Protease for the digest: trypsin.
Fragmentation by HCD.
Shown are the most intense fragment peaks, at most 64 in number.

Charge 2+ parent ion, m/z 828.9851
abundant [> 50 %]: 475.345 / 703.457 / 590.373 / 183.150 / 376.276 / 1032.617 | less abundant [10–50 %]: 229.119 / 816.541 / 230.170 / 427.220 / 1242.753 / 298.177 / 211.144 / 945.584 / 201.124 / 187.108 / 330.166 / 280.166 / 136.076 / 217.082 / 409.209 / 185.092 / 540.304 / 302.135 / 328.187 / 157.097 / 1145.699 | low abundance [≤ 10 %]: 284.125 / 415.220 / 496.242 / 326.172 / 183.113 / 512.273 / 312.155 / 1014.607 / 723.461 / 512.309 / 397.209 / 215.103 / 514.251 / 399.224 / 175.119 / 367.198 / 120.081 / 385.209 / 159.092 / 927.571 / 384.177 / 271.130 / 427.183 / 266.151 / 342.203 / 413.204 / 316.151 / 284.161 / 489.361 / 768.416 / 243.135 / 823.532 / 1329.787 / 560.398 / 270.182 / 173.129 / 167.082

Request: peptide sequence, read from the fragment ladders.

Charge 2+ and m/z 828.9851 put the neutral mass of the precursor at 1655.956 Da.

y ions, from the C-terminus, starting at water plus a proton (19.018):
y1 376.276: +357.258 = K(+229.16)
y2 475.345: +99.069 = V
y3 590.373: +115.028 = D
y4 703.457: +113.084 = L/I
y5 816.541: +113.084 = L/I
y6 945.584: +129.043 = E
y7 1032.617: +87.033 = S
y8 1145.699: +113.082 = L/I
y9 1242.753: +97.054 = P
y10 1329.787: +87.034 = S
Taking the last y ion from MH+ leaves 327.18 = a gap, left open

In the b series, reading runs from the N-terminus and begins at a proton (1.007):
b2 229.119: +228.112 = maybe D + L/I, or E + V, or M + P; order not shown
b3 328.187: +99.068 = V
b4 415.220: +87.033 = S
b5 512.273: +97.053 = P

These singly charged ions give only part of the sequence: [228.112]VSPLSELLDVK[TMT6plex]. L = Leu or Ile.

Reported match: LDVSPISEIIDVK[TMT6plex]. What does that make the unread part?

The gap of 228.112 is LD, calculated 228.111.
Its calculated mass is 1655.955 Da, and the precursor gives 1655.956.

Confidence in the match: very strong, 99%
Labelled peaks: y2+ 475.345; y4+ 703.457; y3+ 590.373; int(PI-CO) 183.150; y1+ 376.276; y7+ 1032.617; b2+ 229.119; y5+ 816.541; whole tag 230.170; int(PISE) 427.220; y9+ 1242.753; int(SPI) 298.177; int(PI) 211.144; y6+ 945.584; a2+ 201.124; int(VS) 187.108; int(ISE) 330.166; int(SPI-H2O) 280.166; int(SE) 217.082; int(SP) 185.092; int(PISEI) 540.304; int(DVS) 302.135; b3+ 328.187; int(SP-CO) 157.097; y8+ 1145.699; int(DVS-H2O) 284.125; b4+ 415.220; b5+ 512.273; int(ISE-H2O) 312.155; y7-H2O+ 1014.607; b4-H2O+ 397.209; int(DV) 215.103; int(SPIS) 385.209; y6-H2O+ 927.571; int(VSP-H2O) 266.151; int(IID) 342.203; int(VSP) 284.161; int(EI) 243.135; y10+ 1329.787; int(SP-H2O) 167.082